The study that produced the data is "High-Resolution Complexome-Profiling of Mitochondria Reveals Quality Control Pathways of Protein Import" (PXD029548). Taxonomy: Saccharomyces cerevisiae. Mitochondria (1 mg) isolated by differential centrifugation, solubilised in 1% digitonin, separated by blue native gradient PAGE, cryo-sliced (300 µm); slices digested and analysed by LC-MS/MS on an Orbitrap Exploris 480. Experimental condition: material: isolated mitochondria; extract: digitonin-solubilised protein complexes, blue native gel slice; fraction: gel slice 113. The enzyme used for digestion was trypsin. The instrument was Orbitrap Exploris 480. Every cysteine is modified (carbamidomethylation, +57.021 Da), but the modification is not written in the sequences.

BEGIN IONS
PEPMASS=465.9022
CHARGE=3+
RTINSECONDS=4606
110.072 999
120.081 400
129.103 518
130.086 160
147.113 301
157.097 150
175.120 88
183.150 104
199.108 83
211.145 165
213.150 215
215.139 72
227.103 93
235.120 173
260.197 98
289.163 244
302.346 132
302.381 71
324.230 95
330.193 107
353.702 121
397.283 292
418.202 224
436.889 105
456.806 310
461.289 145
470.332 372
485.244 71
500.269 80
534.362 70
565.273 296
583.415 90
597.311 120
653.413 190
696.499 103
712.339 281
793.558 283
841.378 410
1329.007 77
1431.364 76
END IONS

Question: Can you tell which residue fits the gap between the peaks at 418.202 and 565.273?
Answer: The distance between the peaks is 147.071, which fits the residue mass of phenylalanine (F), 147.068.

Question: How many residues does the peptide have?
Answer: It has 11 residues.

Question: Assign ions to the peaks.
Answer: F immonium at 120.081, a2 at 157.097, y1 at 175.120, y2 at 289.163, y3 at 418.202, y10+++ at 436.889, y7++ at 485.244, int(ELKE) at 500.269, y4 at 565.273, y9-H2O++ at 597.311, y5 at 712.339, y6 at 841.378

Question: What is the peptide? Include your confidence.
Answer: SPELKEFFENR, 99%
Likely interfering peptide: HPLLPLLK (2+, m/z 465.81): y1 at 147.113, b2 at 235.120, y2 at 260.197, b4 at 461.289, y4 at 470.332, y5 at 583.415, y6 at 696.499, y7 at 793.558